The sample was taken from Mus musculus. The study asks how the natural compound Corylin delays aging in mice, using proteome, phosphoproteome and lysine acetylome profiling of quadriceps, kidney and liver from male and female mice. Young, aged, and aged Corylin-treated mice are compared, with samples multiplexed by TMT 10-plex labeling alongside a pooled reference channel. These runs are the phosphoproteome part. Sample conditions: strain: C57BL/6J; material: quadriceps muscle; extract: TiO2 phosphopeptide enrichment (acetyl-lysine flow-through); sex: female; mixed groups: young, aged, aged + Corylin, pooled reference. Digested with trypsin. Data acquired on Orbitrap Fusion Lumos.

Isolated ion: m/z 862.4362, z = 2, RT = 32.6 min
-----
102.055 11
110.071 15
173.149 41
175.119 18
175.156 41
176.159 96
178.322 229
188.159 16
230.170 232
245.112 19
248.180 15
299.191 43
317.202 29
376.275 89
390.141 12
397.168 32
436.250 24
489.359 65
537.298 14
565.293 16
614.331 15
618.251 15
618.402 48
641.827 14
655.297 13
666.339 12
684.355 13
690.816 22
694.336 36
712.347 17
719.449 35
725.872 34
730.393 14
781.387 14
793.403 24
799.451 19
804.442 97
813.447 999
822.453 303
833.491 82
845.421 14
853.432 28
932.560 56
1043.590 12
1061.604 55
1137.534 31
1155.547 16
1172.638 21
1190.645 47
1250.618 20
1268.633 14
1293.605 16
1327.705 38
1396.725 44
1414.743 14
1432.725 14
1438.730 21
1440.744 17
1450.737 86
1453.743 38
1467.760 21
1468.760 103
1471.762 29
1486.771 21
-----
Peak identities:
376.275 → y1 +K[TMT6plex]
489.359 → y2 +L
618.402 → y3 +E
719.449 → y4 +T
833.491 → y5 +N
932.560 → y6 +V
1061.604 → y7 +E
1190.645 → y8 +E
1327.705 → y9 +H
397.168 → b1 +[TMT6plex]-S[Phospho]
1043.590 → y7-H2O
1172.638 → y8-H2O
436.250 → b2-H3PO4
565.293 → b3-H3PO4
694.336 → b4-H3PO4
793.403 → b5-H3PO4
1137.534 → b8-H3PO4
1250.618 → b9-H3PO4
813.447 → parent-H3PO4++
853.432 → parent-H2O++
102.055 → E immonium
110.071 → H immonium
230.170 → cleaved tag
Sequence: [TMT6plex]-S[Phospho]HEEVNTELK[TMT6plex], probability 99%
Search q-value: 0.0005
Source protein: Integrator complex subunit 6 (Ints6, Q6PCM2)
Precursor neutral mass: 1722.858 Da